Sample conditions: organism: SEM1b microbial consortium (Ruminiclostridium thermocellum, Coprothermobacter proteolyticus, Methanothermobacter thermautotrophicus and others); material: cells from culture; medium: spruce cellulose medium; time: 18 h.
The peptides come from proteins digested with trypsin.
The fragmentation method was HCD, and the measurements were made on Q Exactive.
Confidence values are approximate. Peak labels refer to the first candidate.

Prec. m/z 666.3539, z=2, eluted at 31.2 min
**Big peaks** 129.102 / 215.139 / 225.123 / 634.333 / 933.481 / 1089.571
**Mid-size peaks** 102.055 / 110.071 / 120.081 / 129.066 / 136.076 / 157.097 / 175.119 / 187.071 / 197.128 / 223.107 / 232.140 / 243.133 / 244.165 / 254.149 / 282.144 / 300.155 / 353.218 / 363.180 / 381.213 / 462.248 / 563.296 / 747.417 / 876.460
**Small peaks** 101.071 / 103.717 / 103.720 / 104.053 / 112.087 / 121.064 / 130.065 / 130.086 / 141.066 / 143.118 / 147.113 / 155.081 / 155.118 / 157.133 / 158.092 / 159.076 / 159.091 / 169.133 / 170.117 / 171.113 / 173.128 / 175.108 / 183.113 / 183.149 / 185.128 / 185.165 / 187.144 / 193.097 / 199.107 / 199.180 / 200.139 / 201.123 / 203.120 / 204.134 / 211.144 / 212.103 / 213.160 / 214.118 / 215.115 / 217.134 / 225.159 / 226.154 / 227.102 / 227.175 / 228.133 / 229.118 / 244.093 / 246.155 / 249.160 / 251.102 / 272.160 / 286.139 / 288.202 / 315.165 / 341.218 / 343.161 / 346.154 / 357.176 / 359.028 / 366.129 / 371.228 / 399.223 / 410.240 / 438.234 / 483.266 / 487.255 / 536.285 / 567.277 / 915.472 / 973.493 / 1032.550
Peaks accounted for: 175.119 = y1 +R, 232.140 = y2 +G, 363.180 = y3 +M, 462.248 = y4 +V, 563.296 = y5 +T, 634.333 = y6 +A, 747.417 = y7 +I, 876.460 = y8 +E, 933.481 = y9 +G, 1032.550 = y10 +V, 1089.571 = y11 +G, 243.133 = b2 +EI, 300.155 = b3 +G, 399.223 = b4 +V, 158.092 = y1-NH3, 215.115 = y2-NH3, 346.154 = y3-NH3, 915.472 = y9-H2O, 536.285 = y11-H2O 2+, 225.123 = b2-H2O, 282.144 = b3-H2O, 381.213 = b4-H2O, 438.234 = b5-H2O, 567.277 = b6-H2O, 102.055 = a1, 215.139 = a2, 272.160 = a3, 371.228 = a4, 129.102 = GV-CO internal, 143.118 = IG-CO internal, 157.097 = GV internal, 157.133 = IA-CO internal, 159.076 = GE-CO internal, 171.113 = IG internal, 173.128 = TV-CO internal, 183.113 = TV-H2O internal, 185.128 = IA internal, 187.071 = GE internal, 201.123 = TV internal, 214.118 = GVG internal, 286.139 = VGE internal, 343.161 = GVGE internal, 104.053 = Imm-M, 112.087 = Imm-R-NH3
Best hit: EIGVGEIATVMGR
Confidence: 0.99
Other possibilities: nothing close
PTMs: none
Elemental formula: C56H98N16O19S
Backbone bonds with an ion: 11 of 12
Protein: 2,3-bisphosphoglycerate-independent phosphoglycerate mutase (gpmI, A3DBQ2)
Residues: 173-185
Protein's organism: Acetivibrio thermocellus
Observed mass: 1330.693 Da
Residues whose order the peaks leave open: E1-I2